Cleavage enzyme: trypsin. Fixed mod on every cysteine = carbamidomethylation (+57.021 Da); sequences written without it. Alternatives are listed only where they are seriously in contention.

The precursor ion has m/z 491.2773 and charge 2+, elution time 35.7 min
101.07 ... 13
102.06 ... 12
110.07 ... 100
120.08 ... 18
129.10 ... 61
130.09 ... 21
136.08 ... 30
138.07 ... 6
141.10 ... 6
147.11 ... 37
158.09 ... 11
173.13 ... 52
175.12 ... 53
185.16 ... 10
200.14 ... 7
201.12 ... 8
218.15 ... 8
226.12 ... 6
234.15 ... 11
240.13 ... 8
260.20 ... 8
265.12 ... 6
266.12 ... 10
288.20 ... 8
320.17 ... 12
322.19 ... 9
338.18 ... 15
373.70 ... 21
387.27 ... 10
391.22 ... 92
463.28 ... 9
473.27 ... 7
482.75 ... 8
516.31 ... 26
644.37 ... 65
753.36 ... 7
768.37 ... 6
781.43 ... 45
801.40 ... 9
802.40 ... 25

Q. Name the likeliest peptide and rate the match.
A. SIHQEVIR - 99%

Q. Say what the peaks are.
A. 175.12 is y(1), 288.20 is y(2), 387.27 is y(3), 516.31 is y(4), 644.37 is y(5), 781.43 is y(6), 391.22 is y(6)++, 201.12 is b(2), 338.18 is b(3), 158.09 is y(1)-NH3, 320.17 is b(3)-H2O, 173.13 is a(2), 266.12 is int(HQ), 101.07 is Q immonium, 102.06 is E immonium, 110.07 is H immonium

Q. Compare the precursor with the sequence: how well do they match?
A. Theory gives m/z 491.2774; the error is then -0.3 ppm.

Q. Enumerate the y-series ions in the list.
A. y1, y2, y3, y4, y5 and y6.

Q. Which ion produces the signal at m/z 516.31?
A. The ion y(4) accounts for m/z 516.31: the last 4 residues (EVIR), charge 1+.